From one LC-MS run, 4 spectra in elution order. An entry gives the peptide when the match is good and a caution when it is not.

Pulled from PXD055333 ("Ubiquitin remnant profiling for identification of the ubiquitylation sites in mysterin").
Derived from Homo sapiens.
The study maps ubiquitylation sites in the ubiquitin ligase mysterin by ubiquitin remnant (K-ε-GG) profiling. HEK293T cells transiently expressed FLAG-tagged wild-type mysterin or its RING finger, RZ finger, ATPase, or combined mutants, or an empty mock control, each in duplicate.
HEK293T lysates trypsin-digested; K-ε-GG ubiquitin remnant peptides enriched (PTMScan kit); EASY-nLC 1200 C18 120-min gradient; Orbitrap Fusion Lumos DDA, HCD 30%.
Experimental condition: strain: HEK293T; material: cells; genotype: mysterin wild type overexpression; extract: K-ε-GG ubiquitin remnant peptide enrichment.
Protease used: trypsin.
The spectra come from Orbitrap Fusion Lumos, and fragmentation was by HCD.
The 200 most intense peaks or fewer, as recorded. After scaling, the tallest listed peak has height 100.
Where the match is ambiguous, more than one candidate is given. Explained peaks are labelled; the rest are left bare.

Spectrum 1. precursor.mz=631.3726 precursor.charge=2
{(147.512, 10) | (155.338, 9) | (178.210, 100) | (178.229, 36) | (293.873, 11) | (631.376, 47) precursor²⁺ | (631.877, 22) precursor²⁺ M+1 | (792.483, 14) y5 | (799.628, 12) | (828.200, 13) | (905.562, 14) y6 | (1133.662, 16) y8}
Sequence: KNNIK[+114.0429]LYVR
Confidence: 0.70
Runners-up: K[+114.0429]NNIKLYVR, 0.20
Precursor neutral mass: 1260.731 Da

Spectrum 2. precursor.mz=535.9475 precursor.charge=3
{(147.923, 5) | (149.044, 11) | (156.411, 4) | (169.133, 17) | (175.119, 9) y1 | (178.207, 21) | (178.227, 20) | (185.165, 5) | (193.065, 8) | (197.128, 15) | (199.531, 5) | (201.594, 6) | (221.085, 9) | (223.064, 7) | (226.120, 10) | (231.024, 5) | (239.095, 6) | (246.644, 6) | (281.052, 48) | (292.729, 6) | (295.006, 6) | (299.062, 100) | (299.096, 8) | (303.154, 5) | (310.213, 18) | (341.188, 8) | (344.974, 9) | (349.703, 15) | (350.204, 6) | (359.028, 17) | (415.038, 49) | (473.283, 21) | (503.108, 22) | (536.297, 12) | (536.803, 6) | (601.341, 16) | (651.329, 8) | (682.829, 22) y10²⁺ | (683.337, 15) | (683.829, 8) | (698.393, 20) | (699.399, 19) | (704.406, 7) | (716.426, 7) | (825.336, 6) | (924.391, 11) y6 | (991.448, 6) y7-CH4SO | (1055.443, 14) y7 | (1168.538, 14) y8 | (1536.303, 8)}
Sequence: IKPVLMMNK[+114.0429]M[+15.9949]DR
Confidence: 0.50
Runners-up: IKPVLMM[+15.9949]NK[+114.0429]MDR, 0.35
Organism: Homo sapiens | Precursor neutral mass: 1604.821 Da

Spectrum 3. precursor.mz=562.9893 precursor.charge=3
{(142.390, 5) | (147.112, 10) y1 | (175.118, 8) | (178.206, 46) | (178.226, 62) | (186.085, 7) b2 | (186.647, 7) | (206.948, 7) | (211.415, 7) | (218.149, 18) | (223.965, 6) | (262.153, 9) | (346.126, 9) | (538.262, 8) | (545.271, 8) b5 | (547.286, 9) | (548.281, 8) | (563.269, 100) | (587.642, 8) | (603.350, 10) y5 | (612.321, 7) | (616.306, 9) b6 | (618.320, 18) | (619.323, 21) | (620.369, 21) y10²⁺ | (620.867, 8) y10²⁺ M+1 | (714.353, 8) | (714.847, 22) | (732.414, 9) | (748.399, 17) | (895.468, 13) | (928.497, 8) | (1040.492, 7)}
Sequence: ANYVPALK[+114.0429]LNQTLK
Confidence: 0.85
Runners-up: none found
Modified residues: a diglycine remnant of ubiquitin on K8 | Backbone bonds with an ion: 6 of 13 | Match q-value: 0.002 | Organism: Homo sapiens | Precursor neutral mass: 1685.946 Da

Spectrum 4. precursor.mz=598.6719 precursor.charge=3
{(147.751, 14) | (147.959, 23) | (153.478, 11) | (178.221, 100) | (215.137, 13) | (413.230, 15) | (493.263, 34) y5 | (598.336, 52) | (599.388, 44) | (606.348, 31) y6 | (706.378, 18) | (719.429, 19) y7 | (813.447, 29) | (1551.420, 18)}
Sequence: FQLK[+114.0429]TIETLLGSTTK
Confidence: 0.60
Runners-up: none found
Precursor neutral mass: 1792.994 Da